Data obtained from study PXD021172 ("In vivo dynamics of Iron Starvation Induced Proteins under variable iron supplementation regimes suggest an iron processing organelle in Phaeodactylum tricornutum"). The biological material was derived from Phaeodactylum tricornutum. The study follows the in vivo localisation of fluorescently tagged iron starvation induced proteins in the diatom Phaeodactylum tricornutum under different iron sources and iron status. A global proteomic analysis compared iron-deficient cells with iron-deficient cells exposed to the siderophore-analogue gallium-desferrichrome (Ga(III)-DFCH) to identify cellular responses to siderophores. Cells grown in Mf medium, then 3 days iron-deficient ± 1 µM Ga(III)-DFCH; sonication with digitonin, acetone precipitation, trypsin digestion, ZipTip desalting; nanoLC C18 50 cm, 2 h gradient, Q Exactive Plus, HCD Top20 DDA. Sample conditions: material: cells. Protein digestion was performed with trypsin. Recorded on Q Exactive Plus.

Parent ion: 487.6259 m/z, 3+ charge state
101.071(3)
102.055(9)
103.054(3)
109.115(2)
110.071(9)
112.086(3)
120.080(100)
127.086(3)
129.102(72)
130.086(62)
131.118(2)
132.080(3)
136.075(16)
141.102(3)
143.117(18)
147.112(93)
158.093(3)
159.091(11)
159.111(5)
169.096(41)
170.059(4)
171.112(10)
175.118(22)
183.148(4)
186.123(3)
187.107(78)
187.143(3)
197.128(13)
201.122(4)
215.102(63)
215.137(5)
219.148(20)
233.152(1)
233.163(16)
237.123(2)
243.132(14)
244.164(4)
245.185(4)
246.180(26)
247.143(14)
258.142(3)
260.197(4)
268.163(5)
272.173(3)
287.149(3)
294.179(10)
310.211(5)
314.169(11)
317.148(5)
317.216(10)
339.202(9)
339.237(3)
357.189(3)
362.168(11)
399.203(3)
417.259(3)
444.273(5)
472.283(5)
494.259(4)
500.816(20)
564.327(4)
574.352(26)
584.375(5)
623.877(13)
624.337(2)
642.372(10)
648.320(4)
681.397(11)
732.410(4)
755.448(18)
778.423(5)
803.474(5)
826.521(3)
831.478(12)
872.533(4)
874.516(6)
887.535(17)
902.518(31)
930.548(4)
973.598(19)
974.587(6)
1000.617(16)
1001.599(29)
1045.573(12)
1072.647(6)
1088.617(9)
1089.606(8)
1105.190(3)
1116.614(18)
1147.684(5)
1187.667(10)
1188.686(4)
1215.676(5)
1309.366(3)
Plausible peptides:
  VDVFIFRPAVAVK | 0.99
Theoretical neutral mass: 1459.8551 Da
Error: +0.5 ppm
Intensity explained: 65%
From protein: isoleucine--tRNA ligase (PTTT1_LOCUS22731, A0A8J9X4S7)
Position in protein: 1063-1075
Stretches of unproven order: F6-R7
Fragment annotation: Imm-R-NH3 at 112.086, Imm-F at 120.080, y(1)-H2O at 129.102, y(1)-NH3 at 130.086, int(PA-CO) at 141.102, int(AV-CO) at 143.117, y(1) at 147.112, y(3) 2+ at 159.111, int(PA) at 169.096, int(AV) at 171.112, a(2) at 187.107, b(2) at 215.102, int(VF-CO) at 219.148, y(5) 2+ at 244.164, y(2) at 246.180, int(VF) at 247.143, int(PAV) at 268.163, b(3) at 314.169, y(3) at 317.216, int(PAVA) at 339.202, int(DVF) at 362.168, int(IFR) at 417.259, y(8) 2+ at 444.273, y(9) 2+ at 500.816, int(FIFR) at 564.327, y(10) 2+ at 574.352, y(6) at 584.375, y(11) 2+ at 623.877, y(12) 2+ at 681.397, y(8) at 887.535, y(9) at 1000.617, b(9) at 1045.573, y(10) at 1147.684, b(11) at 1215.676